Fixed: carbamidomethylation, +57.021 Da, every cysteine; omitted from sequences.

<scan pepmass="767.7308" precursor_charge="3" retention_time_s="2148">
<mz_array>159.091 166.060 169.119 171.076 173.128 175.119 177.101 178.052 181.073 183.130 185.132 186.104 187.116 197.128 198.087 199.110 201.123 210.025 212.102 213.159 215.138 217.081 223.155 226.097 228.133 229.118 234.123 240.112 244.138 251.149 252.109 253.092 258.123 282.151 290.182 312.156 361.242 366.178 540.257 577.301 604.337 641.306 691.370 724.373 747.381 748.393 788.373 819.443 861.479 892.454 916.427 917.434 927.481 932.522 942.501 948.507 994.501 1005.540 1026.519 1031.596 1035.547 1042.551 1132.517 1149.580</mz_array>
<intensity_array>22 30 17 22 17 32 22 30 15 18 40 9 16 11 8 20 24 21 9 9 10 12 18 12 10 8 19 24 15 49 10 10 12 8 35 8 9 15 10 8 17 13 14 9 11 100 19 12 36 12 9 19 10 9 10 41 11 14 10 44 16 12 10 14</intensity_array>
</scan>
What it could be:
1. IHDLREQLM[+15.9949]NSSLGSGTASLR	99%
Modifications: oxidation on M9 | Elemental formula: C94H161N31O34S | Theoretical neutral mass: 2300.1543 Da | Precursor error: +7.1 ppm | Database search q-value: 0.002 | Neutral mass: 2300.171 Da | Residues the ladder does not order: I1-H2, L4-Q7, G16-L20
Peak labels:
175.119 y1
223.155 a2
251.149 b2
366.178 b3
604.337 y6
691.370 y7
747.381 b6-NH3
748.393 y8
861.479 y9
892.454 b7
948.507 y10
1005.540 b8
1035.547 y11
1149.580 y12

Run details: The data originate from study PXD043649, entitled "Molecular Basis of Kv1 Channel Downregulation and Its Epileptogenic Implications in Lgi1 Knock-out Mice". The sample analysed here came from Mus musculus. The sample: extract: anti-Kv1.2 immunoprecipitate (CHAPS-solubilised). Proteins were subjected to digestion with trypsin. Instrument: Q Exactive.